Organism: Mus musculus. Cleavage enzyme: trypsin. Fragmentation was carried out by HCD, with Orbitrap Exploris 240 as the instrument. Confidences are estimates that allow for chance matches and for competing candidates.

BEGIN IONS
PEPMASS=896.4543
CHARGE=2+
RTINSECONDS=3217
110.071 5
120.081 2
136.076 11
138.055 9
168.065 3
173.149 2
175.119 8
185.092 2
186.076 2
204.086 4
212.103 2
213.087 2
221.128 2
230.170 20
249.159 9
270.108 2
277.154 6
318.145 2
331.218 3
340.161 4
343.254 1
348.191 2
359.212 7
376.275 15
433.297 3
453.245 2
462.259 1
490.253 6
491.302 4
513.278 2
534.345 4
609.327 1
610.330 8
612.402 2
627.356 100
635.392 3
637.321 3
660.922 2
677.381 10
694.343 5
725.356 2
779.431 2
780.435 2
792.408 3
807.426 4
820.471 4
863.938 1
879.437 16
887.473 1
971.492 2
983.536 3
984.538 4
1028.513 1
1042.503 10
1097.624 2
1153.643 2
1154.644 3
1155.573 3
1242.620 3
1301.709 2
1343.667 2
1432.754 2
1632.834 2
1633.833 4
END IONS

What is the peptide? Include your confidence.
LYATTSLYSDWDK[+229.1629] (99%)

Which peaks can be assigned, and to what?
230.170 tag ion, 879.437 y5, 376.275 y1, 136.076 Imm-Y, 677.381 y3, 1042.503 y6, 249.159 a2, 277.154 b2, 491.302 y2, 1242.620 y8, 792.408 y4, 637.321 b6, 348.191 b3, 1343.667 y9, 609.327 a6

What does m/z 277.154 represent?
Identity of m/z 277.154: b2 - the first 2 residues (LY), charge 1+.